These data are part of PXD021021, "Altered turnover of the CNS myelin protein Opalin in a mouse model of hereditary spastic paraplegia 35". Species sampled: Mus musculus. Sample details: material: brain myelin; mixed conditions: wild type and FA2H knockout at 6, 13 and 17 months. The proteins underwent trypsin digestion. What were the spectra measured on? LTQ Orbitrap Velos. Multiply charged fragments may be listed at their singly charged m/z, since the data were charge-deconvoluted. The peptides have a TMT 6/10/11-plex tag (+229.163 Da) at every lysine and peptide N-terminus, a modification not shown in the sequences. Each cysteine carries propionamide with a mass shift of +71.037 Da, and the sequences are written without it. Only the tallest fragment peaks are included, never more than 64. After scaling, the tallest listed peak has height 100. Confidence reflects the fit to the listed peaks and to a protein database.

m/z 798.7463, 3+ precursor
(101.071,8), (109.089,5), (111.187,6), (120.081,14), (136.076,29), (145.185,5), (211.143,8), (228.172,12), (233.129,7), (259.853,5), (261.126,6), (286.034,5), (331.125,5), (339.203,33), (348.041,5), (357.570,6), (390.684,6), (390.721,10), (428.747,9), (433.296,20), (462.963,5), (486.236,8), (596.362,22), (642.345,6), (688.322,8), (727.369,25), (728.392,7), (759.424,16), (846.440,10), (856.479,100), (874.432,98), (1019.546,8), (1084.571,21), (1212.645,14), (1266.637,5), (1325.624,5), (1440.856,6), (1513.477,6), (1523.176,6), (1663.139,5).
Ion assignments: 101.071: immonium Q, 120.081: immonium F, 136.076: immonium Y, 211.143: internal PL, 233.129: internal YP-CO, 261.126: internal YP, 339.203: internal PLQ, 428.747: y5^2, 433.296: y2, 596.362: y3, 727.369: b5, 759.424: y4, 846.440: a6, 856.479: y5, 874.432: b6, 1019.546: y6, 1084.571: b8, 1212.645: b9
Top hit: GGYYGFPLQYYPYYGK
Confidence: almost certain, 99%
Molecular formula: C114[13C]8H162N20[15N]2O28
Calculated mass: 2393.2138 Da
Precursor mass error: +1.4 ppm
Explained intensity: 77%
Cleavage: one end was not made by the enzyme